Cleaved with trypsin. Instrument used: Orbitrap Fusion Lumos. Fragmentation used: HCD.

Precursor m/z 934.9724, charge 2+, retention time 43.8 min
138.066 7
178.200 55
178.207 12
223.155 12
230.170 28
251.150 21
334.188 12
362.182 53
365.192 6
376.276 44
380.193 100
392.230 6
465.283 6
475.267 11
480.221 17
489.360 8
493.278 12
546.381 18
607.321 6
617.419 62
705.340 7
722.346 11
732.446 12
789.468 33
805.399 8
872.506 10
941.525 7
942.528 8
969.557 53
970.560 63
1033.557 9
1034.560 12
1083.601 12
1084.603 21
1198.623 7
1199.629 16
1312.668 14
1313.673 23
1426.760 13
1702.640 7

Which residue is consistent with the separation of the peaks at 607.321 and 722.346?
It works out to 115.025, which fits aspartate (D) (residue mass 115.027).

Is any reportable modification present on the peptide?
Yes. Present: oxidation on M9 and a TMT 6/10/11-plex tag on K15.

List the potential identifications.
ELHLNDNPM[Oxidation]GDAGLK[TMT6plex] 95%

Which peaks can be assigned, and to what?
223.16,int. LH-28
230.17,intact tag
251.15,int. LH
362.18,b3-18
365.19,int. HLN
376.28,y1
380.19,b3
465.28,a4
475.27,b4-18
480.22,int. HLND
489.36,y2
493.28,b4
546.38,y3
607.32,b5
617.42,y4
722.35,b6
732.45,y5
789.47,y6
805.40,y13-17^2
872.51,y7-64
969.56,y8-64
970.56,y8-64 M+1
1033.56,y8
1034.56,y8 M+1
1083.60,y9-64
1198.62,y10-64
1312.67,y11-64
1313.67,y11-64 M+1

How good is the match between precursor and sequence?
The m/z should be 934.9723 in theory, so the error is +0.1 ppm.

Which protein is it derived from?
Ribonuclease inhibitor (Rnh1, Q91VI7), residues 112 to 126.

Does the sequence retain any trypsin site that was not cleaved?
None were missed.

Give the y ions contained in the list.
y1, y2, y3, y4, y5, y6 and y8.